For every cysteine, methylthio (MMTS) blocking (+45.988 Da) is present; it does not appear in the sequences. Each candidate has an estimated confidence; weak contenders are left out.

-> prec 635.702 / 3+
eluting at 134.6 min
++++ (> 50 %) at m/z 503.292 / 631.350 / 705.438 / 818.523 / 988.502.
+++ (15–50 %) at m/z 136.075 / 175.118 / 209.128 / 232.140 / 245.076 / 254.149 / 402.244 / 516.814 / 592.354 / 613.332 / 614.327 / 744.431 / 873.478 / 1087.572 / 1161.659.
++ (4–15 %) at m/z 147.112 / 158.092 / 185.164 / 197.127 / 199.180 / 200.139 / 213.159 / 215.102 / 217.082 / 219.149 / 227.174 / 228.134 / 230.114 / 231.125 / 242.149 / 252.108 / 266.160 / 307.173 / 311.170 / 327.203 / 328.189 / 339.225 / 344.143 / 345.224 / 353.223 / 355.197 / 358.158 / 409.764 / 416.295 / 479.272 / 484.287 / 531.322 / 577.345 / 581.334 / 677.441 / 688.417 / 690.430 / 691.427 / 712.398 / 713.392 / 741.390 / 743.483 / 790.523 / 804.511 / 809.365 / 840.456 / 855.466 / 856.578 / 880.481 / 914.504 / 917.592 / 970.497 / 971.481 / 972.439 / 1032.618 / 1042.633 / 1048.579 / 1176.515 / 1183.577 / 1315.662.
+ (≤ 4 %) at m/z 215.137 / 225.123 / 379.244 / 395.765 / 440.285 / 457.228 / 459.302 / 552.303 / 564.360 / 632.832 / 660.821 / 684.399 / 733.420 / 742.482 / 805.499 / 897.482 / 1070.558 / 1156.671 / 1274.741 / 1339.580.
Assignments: y1 +R (175.118) | y2 +G (232.140) | y3 +I (345.224) | y4 +G (402.244) | y5 +T (503.292) | y6 +Q (631.350) | y7 +I (744.431) | y8 +E (873.478) | y9 +D (988.502) | y10 +V (1087.572) | b2 +KH (266.160) | b4 +NV (479.272) | b5 +L (592.354) | b6 +L (705.438) | b6++ (353.223) | b7 +I (818.523) | b7++ (409.764) | b8 +V (917.592) | b8++ (459.302) | b9 +D (1032.618) | b9++ (516.814) | b10 +E (1161.659) | b10++ (581.334) | b11 +I (1274.741) | y1-NH3 (158.092) | y6-NH3 (614.327) | y6-H2O++ (307.173) | y8-H2O (855.466) | y9-H2O (970.497) | y9-NH3 (971.481) | y16-NH3++ (880.481) | b6-NH3 (688.417) | a5 (564.360) | a6 (677.441) | a7 (790.523) | int(VL-CO) (185.164) | int(LL-CO) (199.180) | int(VL) (213.159) | int(VD) (215.102) | int(DE-CO) (217.082) | int(LL) (227.174) | int(GIG) (228.134) | int(QT) (230.114) | int(IQ) (242.149) | int(DE) (245.076) | int(HN) (252.108) | int(NVL) (327.203) | int(IVD) (328.189) | int(VDE) (344.143) | int(DEI) (358.158) | int(NVLL) (440.285) | int(IVDE) (457.228)
Top candidate: KHNVLLIVDEIQTGIGR
How sure: almost certain, 99%
Alternatives: none
Modifications: none; Molecular formula: C84H145N25O25; Monoisotopic mass: 1904.0843 Da; Backbone bonds with an ion: 14 of 16; Neutral mass: 1904.084 Da

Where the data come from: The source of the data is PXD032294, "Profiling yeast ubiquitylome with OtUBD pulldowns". Sample from Saccharomyces cerevisiae. Enzymatic digestion was performed using trypsin. What were the spectra measured on? Q Exactive.